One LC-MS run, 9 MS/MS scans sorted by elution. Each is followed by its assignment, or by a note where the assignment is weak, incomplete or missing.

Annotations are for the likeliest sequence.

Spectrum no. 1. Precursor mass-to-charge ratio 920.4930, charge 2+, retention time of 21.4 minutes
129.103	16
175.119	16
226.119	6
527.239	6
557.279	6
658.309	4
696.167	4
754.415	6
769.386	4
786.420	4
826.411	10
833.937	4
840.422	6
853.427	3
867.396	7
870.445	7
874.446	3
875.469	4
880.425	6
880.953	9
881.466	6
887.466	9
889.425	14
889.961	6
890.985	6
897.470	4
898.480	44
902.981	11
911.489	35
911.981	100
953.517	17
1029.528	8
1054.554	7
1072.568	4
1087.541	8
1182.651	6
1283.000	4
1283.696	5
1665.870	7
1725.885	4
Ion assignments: 175.12: y(1) +R | 953.52: y(10) | 1054.55: y(11) +T | 1182.65: y(12) +K | 1283.70: y(13) +T | 557.28: b(6) | 786.42: b(8) +TK | 887.47: b(9) +T | 1665.87: b(18) | 769.39: b(8)-NH3 | 870.45: b(9)-NH3 | 911.49: p-H2O++ | 911.98: p-NH3++ | 226.12: int PGA
Leading candidate: ATGGNRTKTPGPGAQSALR
Confidence: highly likely
Mods: none
Molecular formula: C75H130N28O26
Calculated monoisotopic mass: 1838.9711 Da
Taxon: Mus musculus

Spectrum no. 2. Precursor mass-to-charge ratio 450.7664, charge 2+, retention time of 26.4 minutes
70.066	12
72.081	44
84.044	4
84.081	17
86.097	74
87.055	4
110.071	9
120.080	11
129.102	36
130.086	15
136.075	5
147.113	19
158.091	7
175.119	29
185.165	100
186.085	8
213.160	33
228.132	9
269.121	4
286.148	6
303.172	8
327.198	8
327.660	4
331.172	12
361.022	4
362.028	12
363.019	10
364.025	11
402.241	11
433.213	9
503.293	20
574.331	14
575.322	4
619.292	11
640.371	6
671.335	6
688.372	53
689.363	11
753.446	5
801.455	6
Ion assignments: 175.12: y(1) +R | 303.17: y(2) +Q | 402.24: y(3) +V | 503.29: y(4) +T | 574.33: y(5) +A | 688.37: y(6) +N | 801.46: y(7) +L | 213.16: b(2) +VL | 327.20: b(3) +N | 158.09: y(1)-NH3 | 286.15: y(2)-NH3 | 671.34: y(6)-NH3 | 185.17: a(2) | 186.09: int NA | 228.13: int LN | 72.08: imm V | 84.04: imm Q-NH3 | 86.10: imm L/I | 87.06: imm N
Leading candidate: VLNATVQR
Confidence: almost certain
Mods: none
Molecular formula: C38H69N13O12
Calculated monoisotopic mass: 899.5189 Da
Taxon: Mus musculus

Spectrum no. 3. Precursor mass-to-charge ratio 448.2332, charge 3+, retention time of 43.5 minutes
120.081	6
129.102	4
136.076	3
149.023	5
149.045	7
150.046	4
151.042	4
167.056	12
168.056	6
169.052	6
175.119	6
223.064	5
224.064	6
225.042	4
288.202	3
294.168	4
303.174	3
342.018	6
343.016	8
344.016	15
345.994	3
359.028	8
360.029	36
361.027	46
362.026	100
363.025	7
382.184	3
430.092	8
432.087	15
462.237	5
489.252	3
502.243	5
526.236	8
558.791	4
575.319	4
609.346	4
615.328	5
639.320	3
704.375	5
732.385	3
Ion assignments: 526.24: y(4) | 639.32: y(5) +I | 704.38: b(6) | 129.10: y(1)-H2O | 462.24: y(4)-CH4SO | 575.32: y(5)-CH4SO | 502.24: b(4)-H2O | 615.33: b(5)-H2O | 136.08: imm Y
Leading candidate: EARYIAITM(ox)MK
Confidence: less likely
Alternatives: EARYIAITMM(ox)K [less likely]

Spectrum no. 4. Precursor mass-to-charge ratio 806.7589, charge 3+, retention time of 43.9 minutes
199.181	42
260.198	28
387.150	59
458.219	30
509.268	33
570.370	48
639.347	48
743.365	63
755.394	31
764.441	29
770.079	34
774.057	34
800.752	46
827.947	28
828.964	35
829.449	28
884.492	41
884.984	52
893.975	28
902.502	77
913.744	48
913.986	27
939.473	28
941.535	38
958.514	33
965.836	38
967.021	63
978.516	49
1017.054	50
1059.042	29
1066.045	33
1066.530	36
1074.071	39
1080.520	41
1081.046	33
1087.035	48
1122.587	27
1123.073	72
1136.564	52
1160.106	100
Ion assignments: 260.20: y(2) +IK | 570.37: y(10)++ | 764.44: y(14)++ | 828.96: y(15)++ +E | 902.50: y(16)++ +F | 967.02: y(17)++ +E | 1074.07: y(19)++ +DV | 1160.11: y(21)++ +GD | 387.15: b(4) | 1136.56: b(21)++ | 893.98: y(16)-NH3++ | 958.51: y(17)-NH3++ | 1122.59: y(20)-H2O++ | 1123.07: y(20)-NH3++ | 800.75: p-H2O+++
Leading candidate: VGDDVEFEVSSDRRTGKPIAIK
Confidence: highly likely
Mods: none
Molecular formula: C104H172N30O36
Calculated monoisotopic mass: 2417.2551 Da
Taxon: Mus musculus

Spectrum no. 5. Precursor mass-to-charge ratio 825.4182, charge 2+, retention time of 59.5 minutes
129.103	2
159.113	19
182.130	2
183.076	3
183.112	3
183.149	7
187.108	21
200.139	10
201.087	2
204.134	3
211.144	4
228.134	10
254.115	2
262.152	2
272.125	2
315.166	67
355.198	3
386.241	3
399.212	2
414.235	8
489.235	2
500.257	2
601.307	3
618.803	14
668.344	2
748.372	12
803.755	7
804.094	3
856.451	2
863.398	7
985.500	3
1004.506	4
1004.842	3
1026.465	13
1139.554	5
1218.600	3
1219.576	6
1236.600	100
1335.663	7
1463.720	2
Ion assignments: 262.15: y(2) +SR | 399.21: y(3) +H | 500.26: y(4) +T | 601.31: y(5) +T | 748.37: y(6) +F | 863.40: y(7) +D | 1026.47: y(8) +Y | 1139.55: y(9) +I | 1236.60: y(10) +P | 618.80: y(10)++ | 1335.66: y(11) +V | 668.34: y(11)++ | 1463.72: y(12) +Q | 187.11: b(2) +SV | 315.17: b(3) +Q | 414.24: b(4) +V | 1218.60: y(10)-H2O | 1219.58: y(10)-NH3 | 159.11: a(2) | 386.24: a(4) | 183.15: int PI-CO | 200.14: int VQ-CO | 211.14: int PI | 228.13: int VQ | 489.24: int PIYD
Leading candidate: SVQVPIYDFTTHSR
Confidence: almost certain
Mods: none
Molecular formula: C74H112N20O23
Calculated monoisotopic mass: 1648.8209 Da
Taxon: Mus musculus

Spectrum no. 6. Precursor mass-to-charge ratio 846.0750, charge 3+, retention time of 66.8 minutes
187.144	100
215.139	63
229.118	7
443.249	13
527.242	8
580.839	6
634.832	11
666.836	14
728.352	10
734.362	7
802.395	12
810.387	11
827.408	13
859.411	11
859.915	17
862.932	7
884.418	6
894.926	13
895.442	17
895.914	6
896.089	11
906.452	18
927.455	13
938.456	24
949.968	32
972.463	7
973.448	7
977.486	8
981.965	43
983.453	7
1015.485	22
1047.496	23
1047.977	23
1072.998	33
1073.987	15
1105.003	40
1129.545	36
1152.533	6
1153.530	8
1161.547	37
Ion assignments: 666.84: y(11)++ | 802.40: y(14)++ +GVD | 859.41: y(15)++ +N | 894.93: y(16)++ +A | 938.46: y(17)++ +S | 981.97: y(18)++ +S | 1047.50: y(19)++ +M | 1105.00: y(20)++ +D | 1161.55: y(21)++ +I | 215.14: b(2) +TI | 443.25: b(4) +ID | 862.93: y(16)-CH4SO++ | 906.45: y(17)-CH4SO++ | 949.97: y(18)-CH4SO++ | 1015.49: y(19)-CH4SO++ | 1073.00: y(20)-CH4SO++ | 1129.55: y(21)-CH4SO++ | 1152.53: y(21)-H2O++ | 972.46: b(10)-H2O | 973.45: b(10)-NH3 | 187.14: a(2) | 229.12: int ID | 859.92: y(15)++ isotope
Leading candidate: TIIDMSSANGVDYVIMGM(ox)PHRGR
Confidence: about even
Alternatives: TIIDMSSANGVDYVIM(ox)GMPHRGR [about even]
Taxon: Mus musculus

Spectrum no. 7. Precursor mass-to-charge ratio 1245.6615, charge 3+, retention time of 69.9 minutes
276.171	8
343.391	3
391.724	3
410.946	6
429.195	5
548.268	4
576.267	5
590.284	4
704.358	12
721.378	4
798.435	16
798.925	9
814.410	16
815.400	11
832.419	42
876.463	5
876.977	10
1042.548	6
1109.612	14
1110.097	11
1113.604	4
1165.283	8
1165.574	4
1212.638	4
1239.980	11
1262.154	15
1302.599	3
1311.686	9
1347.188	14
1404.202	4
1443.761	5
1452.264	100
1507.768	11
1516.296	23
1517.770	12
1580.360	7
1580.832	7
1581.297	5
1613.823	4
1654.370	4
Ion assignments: 391.72: y(7)++ | 798.44: y(15)++ | 876.46: y(17)++ +GV | 1109.61: y(21)++ | 1262.15: y(24)++ +SSM | 1311.69: y(25)++ +V | 1347.19: y(26)++ +A | 1452.26: y(28)++ +PI | 1516.30: y(29)++ +Q | 1580.36: y(30)++ +K | 429.20: b(4) | 576.27: b(5) +F | 704.36: b(6) +K | 832.42: b(7) +Q | 1042.55: b(9) +PI | 1113.60: b(10) +A | 1517.77: b(14) | 1443.76: y(28)-NH3++ | 1507.77: y(29)-NH3++ | 814.41: b(7)-H2O | 815.40: b(7)-NH3 | 1110.10: b(21)-H2O++ | 548.27: a(5) | 1239.98: p-NH3+++ | 276.17: int FK
Leading candidate: LEGEFKQPIAVSSMPQQIGVPTSSLTQVVHSAGRR
Confidence: highly likely
Mods: none
Molecular formula: C162H268N48O51S
Calculated monoisotopic mass: 3733.9574 Da
Taxon: Mus musculus

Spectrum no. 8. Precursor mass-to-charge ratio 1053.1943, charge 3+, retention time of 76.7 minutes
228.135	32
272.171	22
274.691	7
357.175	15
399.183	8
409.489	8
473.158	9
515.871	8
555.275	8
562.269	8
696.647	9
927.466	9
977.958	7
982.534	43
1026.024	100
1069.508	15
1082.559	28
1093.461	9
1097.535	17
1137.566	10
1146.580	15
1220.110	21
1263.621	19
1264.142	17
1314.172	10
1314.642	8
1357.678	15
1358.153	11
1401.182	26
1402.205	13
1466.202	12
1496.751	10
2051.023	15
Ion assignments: 272.17: y(2) +PR | 982.53: y(8) | 1097.54: y(9) +D | 1496.75: y(13) | 2051.02: y(18) | 1026.02: y(18)++ | 1082.56: y(19)++ +I | 1146.58: y(20)++ +Q | 1220.11: y(21)++ +F | 1263.62: y(22)++ +S | 1314.17: y(23)++ +T | 1357.68: y(24)++ +S | 1401.18: y(25)++ +S | 228.14: b(2) +NL | 357.18: b(3) +E | 1137.57: y(20)-H2O++ | 555.28: int PSQEL
Leading candidate: NLESSTSFQIPSQELASQIDPQKDIEPR
Confidence: highly likely
Mods: none
Molecular formula: C135H217N37O50
Calculated monoisotopic mass: 3156.5575 Da
Taxon: Mus musculus

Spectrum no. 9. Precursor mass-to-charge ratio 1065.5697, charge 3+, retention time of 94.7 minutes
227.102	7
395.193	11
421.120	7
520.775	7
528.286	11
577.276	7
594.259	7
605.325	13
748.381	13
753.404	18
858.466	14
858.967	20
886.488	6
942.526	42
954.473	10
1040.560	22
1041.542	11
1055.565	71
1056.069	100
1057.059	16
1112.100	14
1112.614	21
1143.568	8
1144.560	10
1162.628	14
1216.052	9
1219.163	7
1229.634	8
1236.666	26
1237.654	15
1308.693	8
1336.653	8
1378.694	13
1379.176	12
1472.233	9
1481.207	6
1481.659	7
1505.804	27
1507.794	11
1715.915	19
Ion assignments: 528.29: y(4) | 1040.56: y(9) | 520.78: y(9)++ | 1236.67: y(11) +PV | 1505.80: y(14) +PTA | 753.40: y(14)++ | 1715.92: y(16) +PL | 858.47: y(16)++ | 942.53: y(18)++ +PA | 1055.57: y(20)++ +PE | 1112.10: y(21)++ +L | 1162.63: y(22)++ +T | 1219.16: y(23)++ +L | 1507.79: y(28)-NH3++ | 594.26: b(5)-NH3 | 954.47: b(8)-H2O | 227.10: int PE | 395.19: int PEPA | 605.33: int PEPAPL | 858.97: y(16)++ isotope | 1056.07: y(20)++ isotope
Leading candidate: YSVFNFLTLPEPAPLPTAPVPSEKAPQQR
Confidence: highly likely
Mods: none
Molecular formula: C149H228N36O42
Calculated monoisotopic mass: 3193.6812 Da
Taxon: Mus musculus

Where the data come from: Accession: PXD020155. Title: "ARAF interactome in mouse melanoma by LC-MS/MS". The sample analysed here came from Mus musculus. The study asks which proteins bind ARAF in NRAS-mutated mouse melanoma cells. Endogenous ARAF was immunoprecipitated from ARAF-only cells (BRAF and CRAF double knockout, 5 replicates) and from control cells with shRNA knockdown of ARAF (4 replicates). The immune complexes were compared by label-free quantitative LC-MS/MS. Sample conditions: strain: NRAS-mutated mouse melanoma cells; material: cultured melanoma cells; medium: HAM F-12 with 10% fetal bovine serum; extract: anti-ARAF immunoprecipitation, on-bead tryptic digest. Enzymatic digestion was performed using trypsin. These are HCD spectra acquired on Q Exactive HF-X.